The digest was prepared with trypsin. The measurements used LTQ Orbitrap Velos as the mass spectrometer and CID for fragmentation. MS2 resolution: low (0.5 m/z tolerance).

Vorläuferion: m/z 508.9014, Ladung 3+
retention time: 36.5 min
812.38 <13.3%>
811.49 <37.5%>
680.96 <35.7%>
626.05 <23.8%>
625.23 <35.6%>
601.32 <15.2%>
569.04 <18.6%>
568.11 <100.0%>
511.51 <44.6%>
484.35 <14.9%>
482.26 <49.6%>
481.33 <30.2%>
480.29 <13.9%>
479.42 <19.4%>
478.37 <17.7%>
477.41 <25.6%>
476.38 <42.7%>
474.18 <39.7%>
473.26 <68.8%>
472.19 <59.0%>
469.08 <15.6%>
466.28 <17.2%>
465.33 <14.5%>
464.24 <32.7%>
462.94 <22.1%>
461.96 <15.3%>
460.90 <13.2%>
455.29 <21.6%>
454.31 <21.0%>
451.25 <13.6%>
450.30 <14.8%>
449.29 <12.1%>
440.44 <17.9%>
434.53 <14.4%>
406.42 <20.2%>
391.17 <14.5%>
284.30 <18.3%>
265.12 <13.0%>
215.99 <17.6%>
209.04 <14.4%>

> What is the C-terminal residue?
Lysine, K.

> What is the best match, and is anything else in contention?
M(+15.99)QDIPIY(+79.97)ANVHK
Reliability: 99%

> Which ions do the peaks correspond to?
y2 284.30
b3 391.17
y6(2+) 406.42
y7(2+) 462.94
b7(2+) or y4-18 479.42
y8(2+) 511.51
y9(2+) 568.11
b5 601.32
y10(2+) 625.23
y6 811.49
y6 13C 812.38

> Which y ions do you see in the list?
y2, y6, y7, y8, y9 and y10.

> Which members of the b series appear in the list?
b3 and b5.

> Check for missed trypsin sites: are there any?
There are none.

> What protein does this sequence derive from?
Arf-GAP with Rho-GAP domain, ANK repeat and PH domain-containing protein 2 (ARAP2, Q8WZ64), residues 71 to 82.